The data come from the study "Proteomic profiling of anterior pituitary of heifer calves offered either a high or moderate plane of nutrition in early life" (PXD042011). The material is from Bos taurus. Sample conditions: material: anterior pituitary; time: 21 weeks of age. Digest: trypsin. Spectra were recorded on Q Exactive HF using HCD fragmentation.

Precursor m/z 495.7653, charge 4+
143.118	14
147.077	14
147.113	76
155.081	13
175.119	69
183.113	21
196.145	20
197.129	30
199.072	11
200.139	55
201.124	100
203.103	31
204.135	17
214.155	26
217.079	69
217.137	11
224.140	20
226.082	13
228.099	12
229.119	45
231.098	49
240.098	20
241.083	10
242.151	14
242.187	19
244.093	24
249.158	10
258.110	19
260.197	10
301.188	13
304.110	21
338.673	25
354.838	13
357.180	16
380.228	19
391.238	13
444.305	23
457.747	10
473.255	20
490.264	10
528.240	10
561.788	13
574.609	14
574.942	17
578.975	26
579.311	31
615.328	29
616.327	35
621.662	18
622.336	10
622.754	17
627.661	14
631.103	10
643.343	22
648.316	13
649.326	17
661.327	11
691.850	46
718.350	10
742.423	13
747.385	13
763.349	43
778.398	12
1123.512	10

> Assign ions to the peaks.
147.113 y1 +K, 260.197 y2 +I, 391.238 y3 +M, 649.326 y5 +EE, 457.747 y7(2+) +HK, 561.788 y9(2+) +HA, 691.850 y11(2+) +PY, 627.661 y15(3+), 229.119 b2 +VE, 357.180 b3 +Q, 242.187 y2-H2O, 747.385 y12-NH3(2+), 201.124 a2

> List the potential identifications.
* VEQLKPYHAHKEEMIK (prob. 99%)

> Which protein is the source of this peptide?
Cytokine-like nuclear factor N-PAC (GLYR1, A4FUF0), residues 57 to 72.

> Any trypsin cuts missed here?
Missed sites: 1, after K11.

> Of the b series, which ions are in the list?
b2 and b3.